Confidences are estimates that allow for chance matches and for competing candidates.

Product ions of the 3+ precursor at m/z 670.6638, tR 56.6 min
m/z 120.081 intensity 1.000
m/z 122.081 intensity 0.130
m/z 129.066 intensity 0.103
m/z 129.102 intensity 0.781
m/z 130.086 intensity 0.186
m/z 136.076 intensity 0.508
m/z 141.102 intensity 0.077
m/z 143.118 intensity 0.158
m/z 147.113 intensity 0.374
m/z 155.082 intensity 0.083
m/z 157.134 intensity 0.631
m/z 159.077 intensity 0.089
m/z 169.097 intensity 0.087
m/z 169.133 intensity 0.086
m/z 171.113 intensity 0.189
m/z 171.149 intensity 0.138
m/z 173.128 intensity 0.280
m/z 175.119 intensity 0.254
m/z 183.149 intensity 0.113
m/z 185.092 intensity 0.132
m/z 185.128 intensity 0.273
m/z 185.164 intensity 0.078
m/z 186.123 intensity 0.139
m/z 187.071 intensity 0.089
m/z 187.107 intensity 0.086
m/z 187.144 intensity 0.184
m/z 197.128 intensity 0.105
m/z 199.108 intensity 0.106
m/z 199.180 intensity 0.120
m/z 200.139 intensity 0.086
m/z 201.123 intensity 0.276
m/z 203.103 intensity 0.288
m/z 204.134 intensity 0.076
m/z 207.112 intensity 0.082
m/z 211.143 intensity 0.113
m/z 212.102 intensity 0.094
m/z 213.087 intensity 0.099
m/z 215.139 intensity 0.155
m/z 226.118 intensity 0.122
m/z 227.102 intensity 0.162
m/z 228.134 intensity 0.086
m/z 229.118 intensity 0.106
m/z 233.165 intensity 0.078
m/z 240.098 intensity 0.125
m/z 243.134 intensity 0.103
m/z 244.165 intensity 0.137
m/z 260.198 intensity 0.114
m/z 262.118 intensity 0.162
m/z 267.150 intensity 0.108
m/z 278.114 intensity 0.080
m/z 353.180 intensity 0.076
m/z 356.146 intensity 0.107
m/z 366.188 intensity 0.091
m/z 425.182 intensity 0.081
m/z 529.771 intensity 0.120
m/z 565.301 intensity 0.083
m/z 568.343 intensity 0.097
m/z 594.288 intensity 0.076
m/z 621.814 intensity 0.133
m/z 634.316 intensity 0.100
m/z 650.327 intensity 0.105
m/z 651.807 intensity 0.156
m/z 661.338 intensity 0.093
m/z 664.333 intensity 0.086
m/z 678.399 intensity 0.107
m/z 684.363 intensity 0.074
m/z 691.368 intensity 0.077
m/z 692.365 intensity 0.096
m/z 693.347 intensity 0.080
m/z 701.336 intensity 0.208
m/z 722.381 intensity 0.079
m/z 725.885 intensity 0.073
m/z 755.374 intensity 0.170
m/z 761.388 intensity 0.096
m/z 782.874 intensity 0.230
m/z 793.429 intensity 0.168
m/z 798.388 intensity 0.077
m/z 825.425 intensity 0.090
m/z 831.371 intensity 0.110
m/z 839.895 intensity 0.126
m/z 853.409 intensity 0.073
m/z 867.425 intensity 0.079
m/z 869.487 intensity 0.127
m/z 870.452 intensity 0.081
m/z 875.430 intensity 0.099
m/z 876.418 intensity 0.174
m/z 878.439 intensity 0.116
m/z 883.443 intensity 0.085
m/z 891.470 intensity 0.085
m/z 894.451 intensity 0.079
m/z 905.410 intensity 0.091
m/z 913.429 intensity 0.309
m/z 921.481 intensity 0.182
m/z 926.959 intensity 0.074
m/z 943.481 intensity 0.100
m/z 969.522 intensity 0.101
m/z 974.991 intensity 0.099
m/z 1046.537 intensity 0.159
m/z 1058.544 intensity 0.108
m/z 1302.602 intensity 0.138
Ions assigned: immonium F = 120.081 | immonium Y = 136.076 | a2 = 157.134 | y1 = 175.119 | b2 = 185.128 | FNY internal = 425.182 | y8^2 = 529.771 | y4 = 565.301 | y9^2 = 594.288 | y10^2 = 651.807 | y5 = 678.399 | y11^2 = 701.336 | y12^2 = 782.874 | y6 = 793.429 | y13-17^2 = 831.371 | y13^2 = 839.895 | y14^2 = 913.429 | y7 = 921.481 | y8 = 1058.544 | y10 = 1302.602
Leading candidate: AIFNYVDEHQDLYVQR (near certain, 99%)
PTMs: none
Matched intensity: 33%
Bonds covered: 12 of 15
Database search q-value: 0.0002
Observed mass: 2008.970 Da
Order not shown by the fragments: A1-I2, Y13-Q15

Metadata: The proteins underwent trypsin digestion. Peptide fragmentation: HCD.